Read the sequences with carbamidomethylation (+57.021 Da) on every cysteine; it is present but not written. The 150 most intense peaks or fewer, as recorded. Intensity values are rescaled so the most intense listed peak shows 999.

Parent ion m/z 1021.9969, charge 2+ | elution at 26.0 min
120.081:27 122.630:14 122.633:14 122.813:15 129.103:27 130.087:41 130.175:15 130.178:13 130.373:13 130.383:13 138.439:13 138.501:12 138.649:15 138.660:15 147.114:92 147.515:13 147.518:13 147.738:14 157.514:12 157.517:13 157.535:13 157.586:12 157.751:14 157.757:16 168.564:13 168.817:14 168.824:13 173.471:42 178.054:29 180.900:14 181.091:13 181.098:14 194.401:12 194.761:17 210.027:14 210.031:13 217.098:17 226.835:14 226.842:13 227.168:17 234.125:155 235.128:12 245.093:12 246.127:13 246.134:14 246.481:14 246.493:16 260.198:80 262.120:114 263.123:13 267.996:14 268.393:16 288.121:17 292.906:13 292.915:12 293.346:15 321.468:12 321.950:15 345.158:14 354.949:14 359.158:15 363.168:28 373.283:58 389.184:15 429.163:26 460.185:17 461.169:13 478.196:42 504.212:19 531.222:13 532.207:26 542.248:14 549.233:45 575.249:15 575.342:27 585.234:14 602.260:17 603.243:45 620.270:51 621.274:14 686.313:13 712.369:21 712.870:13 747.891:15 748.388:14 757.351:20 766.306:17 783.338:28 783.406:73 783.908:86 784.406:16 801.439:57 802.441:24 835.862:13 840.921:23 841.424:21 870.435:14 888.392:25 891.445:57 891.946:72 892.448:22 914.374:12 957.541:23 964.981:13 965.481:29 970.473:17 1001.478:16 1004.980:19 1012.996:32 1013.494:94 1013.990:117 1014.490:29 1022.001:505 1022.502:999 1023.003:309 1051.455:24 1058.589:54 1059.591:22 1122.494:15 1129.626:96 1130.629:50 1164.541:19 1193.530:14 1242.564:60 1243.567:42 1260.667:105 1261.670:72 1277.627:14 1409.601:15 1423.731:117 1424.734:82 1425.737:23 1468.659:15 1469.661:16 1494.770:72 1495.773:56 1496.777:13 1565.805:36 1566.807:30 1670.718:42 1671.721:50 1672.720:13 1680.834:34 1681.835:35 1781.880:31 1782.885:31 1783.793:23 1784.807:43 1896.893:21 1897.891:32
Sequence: NFTDAAYMATRPESDLIK
Probability correct: 99%
Alternative assignments: none found
PTMs: none | Formula: C89H139N23O30S | Calculated mass: 2041.9779 Da | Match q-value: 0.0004 | Neutral mass: 2041.979 Da | Order not shown by the fragments: P12-E13, S14-D15
Peak assignments: 1022.502 [precursor^2 isotope], 1022.001 [precursor^2], 1023.003 [precursor^2 2nd isotope], 234.125 [a2], 1423.731 [y12], 1013.990 [precursor-NH3^2 isotope], 262.120 [b2], 1260.667 [y11], 1129.626 [y10], 1013.494 [precursor-NH3^2], 147.114 [y1], 783.908 [y14^2 isotope], 1424.734 [y12 isotope], 260.198 [y2], 783.406 [y14^2], 1261.670 [y11 isotope], 1494.770 [y13], 891.946 [y16^2 isotope], 1242.564 [b11], 373.283 [y3], 801.439 [y7], 891.445 [y16^2], 1495.773 [y13 isotope], 1058.589 [y9], 620.270 [b6], 1130.629 [y10 isotope], 1671.721 [b15 isotope], 549.233 [b5], 603.243 [b6-NH3], 1784.807 [b16 isotope], 1243.567 [b11 isotope], 478.196 [b4], 1670.718 [b15], 130.087 [y1-NH3], 1565.805 [y14], 1681.835 [y15 isotope], 1680.834 [y15], 1012.996 [precursor-H2O^2], 1897.891 [b17 isotope], 1782.885 [y16 isotope], 1781.880 [y16], 1566.807 [y14 isotope], 1014.490 [precursor-NH3^2 2nd isotope], 363.168 [b3], 783.338 [b7], 120.081 [imm(F)], 129.103 [y1-H2O], 575.342 [y5], 429.163 [internal PESD], 532.207 [b5-NH3], 802.441 [y7 isotope], 1425.737 [y12 2nd isotope], 1783.793 [b16], 957.541 [y8], 840.921 [y15^2], 1059.591 [y9 isotope], 892.448 [y16^2 2nd isotope], 1896.893 [b17], 841.424 [y15^2 isotope], 712.369 [y12^2], 602.260 [b6-H2O], 288.121 [internal TDA], 766.306 [b7-NH3], 460.185 [b4-H2O], 784.406 [y14^2 2nd isotope], 1469.661 [b13 isotope], 359.158 [internal TDAA], 747.891 [y13^2], 1468.659 [b13], 542.248 [internal PESDL], 621.274 [b6 isotope], 345.158 [b3-H2O], 748.388 [y13^2 isotope], 263.123 [b2 isotope], 712.870 [y12^2 isotope], 1496.777 [y13 2nd isotope], 1672.720 [b15 2nd isotope], 531.222 [b5-H2O], 461.169 [b4-NH3], 835.862 [b15^2], 964.981 [y17^2], 235.128 [a2 isotope], 245.093 [b2-NH3], 914.374 [b8]

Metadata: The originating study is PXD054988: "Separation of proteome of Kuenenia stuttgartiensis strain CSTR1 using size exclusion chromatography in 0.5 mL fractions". The sample derives from Candidatus Kuenenia stuttgartensis. Recorded for this sample: run type: fraction series; strain: CSTR1; material: cell extract; extract: size exclusion fraction F4 (0.5 mL); fraction: F4. The proteins had been digested by trypsin. Tandem mass spectra were obtained on Orbitrap Fusion by means of HCD fragmentation.